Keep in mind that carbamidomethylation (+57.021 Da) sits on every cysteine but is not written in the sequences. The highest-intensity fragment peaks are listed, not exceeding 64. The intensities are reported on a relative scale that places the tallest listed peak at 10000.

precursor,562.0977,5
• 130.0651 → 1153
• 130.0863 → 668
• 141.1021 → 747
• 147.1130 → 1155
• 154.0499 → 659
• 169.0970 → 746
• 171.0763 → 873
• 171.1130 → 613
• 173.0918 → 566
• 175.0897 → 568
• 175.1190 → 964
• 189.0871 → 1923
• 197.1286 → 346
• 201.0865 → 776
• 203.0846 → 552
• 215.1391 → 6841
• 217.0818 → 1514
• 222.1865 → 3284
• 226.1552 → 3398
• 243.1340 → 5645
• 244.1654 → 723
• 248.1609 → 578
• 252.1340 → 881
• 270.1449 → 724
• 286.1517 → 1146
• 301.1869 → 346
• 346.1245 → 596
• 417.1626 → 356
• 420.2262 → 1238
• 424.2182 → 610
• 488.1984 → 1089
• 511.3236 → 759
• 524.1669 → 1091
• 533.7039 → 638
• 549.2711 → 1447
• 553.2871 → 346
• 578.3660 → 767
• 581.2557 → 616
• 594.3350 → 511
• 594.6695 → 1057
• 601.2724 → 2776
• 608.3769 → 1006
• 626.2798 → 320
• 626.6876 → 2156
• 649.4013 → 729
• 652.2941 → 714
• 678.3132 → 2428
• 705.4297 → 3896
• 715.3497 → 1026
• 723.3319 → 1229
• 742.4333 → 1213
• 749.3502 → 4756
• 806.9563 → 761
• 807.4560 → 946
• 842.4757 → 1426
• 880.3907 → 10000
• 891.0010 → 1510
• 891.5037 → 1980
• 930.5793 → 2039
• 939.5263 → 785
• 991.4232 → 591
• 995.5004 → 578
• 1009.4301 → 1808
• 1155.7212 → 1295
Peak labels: y1 = 147.1130, y2 = 244.1654, y3 = 301.1869, y5 = 511.3236, y6 = 608.3769, y7 = 705.4297, y9 = 930.5793, y11 = 1155.7212, y11++ = 578.3660, y13++ = 649.4013, y15++ = 742.4333, y16++ = 806.9563, y17++ = 842.4757, y18++ = 891.0010, y18+++ = 594.3350, y19++ = 939.5263, y19+++ = 626.6876, b2 = 217.0818, b3 = 346.1245, b4 = 417.1626, b5 = 488.1984, y1-NH3 = 130.0863, y2-H2O = 226.1552, a2 = 189.0871, internal-PAT-H2O = 252.1340, internal-PAT = 270.1449, internal-PPAEGE = 581.2557, y18+++ iso1 = 594.6695, y16++ iso1 = 807.4560, y18++ iso1 = 891.5037
Possible peptides:
  SEEAAPATATPPAEGEAAPKPKPPPIGPK [99%]
PTMs: none
Elemental formula: C125H200N32O41
Bonds covered: 18 of 28
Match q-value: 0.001
Taxon: Cajanus cajan
Residues the ladder does not order: S1-E2, P6-T10, G15-E16, P19-K20, P21-K22, P25-I26

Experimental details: The sample was taken from Cajanus cajan. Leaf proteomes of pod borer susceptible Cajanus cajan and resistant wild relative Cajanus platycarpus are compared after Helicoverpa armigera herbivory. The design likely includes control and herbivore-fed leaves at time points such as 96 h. Sample details: material: leaf. Proteins were proteolysed with trypsin. Which instrument? Q Exactive HF.